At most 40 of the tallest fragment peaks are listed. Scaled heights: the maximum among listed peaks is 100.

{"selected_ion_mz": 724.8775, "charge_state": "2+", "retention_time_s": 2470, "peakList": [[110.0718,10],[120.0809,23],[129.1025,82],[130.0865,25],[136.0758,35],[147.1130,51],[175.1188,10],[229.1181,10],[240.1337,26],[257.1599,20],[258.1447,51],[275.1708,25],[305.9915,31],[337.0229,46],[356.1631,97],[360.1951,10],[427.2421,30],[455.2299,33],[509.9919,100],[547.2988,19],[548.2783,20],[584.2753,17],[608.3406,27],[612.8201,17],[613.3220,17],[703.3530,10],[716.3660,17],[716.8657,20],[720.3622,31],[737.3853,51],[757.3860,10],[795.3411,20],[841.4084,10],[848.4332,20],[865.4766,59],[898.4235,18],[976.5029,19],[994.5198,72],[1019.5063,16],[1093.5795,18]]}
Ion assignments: 147.1130 y1 | 275.1708 y2 | 608.3406 y5 | 737.3853 y6 | 865.4766 y7 | 994.5198 y8 | 1093.5795 y9 | 547.2988 y9++ | 612.8201 y10++ | 356.1631 b3 | 455.2299 b4 | 584.2753 b5 | 841.4084 b7 | 898.4235 b8 | 129.1025 y1-H2O | 130.0865 y1-NH3 | 257.1599 y2-H2O | 258.1447 y2-NH3 | 720.3622 y6-NH3 | 360.1951 y6-H2O++ | 976.5029 y8-H2O | 716.3660 parent-NH3++ | 229.1181 internal-VE | 136.0758 immonium Y | 613.3220 y10++ 13C | 716.8657 parent-NH3++ 13C
Peptide: [Gln->pyro-Glu]-QLMVEKEGYLQK [secure]
PTMs: cyclisation to pyroglutamate on the N-terminus
Formula: C65H105N15O20S
Theoretical neutral mass: 1447.7381 Da
Precursor error: +1.6 ppm
Intensity explained: 69%
Backbone bonds with an ion: 9 of 11
Protein match: Rho GTPase-activating protein 15 (ARHGAP15, Q53QZ3)
Neutral mass: 1447.740 Da
Order not shown by the fragments: Q1-L2, Y9-L10

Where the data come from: The sample material stems from Homo sapiens. Fragmentation used: HCD.